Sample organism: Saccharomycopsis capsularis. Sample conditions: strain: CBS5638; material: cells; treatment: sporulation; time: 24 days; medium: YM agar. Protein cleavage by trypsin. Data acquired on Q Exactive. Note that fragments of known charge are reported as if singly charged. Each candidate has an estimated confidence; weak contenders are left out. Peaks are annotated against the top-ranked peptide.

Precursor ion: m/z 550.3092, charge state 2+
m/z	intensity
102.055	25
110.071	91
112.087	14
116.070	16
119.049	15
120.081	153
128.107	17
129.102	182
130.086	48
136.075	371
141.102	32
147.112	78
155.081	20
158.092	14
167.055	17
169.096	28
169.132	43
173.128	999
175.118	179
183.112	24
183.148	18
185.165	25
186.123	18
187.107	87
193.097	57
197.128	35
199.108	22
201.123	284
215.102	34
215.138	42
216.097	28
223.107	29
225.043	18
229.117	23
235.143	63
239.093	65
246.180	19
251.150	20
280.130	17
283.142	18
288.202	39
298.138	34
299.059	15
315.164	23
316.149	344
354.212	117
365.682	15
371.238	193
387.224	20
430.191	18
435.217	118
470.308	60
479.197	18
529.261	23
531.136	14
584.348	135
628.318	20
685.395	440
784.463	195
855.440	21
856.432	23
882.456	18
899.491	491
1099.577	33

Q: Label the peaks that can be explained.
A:
175.118	y1 +R
371.238	y3 +PV
470.308	y4 +V
584.348	y5 +N
685.395	y6 +T
784.463	y7 +V
899.491	y8 +D
201.123	b2 +SL
316.149	b3 +D
158.092	y1-17
354.212	y3-17
882.456	y8-17
183.112	b2-18
298.138	b3-18
173.128	a2
169.132	internal VP-28
187.107	internal DV-28
197.128	internal VP
215.102	internal DV
216.097	internal TN
229.117	internal LD
315.164	internal VTN
430.191	internal DVTN
112.087	imm(R-17)

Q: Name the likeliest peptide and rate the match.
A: SLDVTNVPVR
Estimated probability: 99%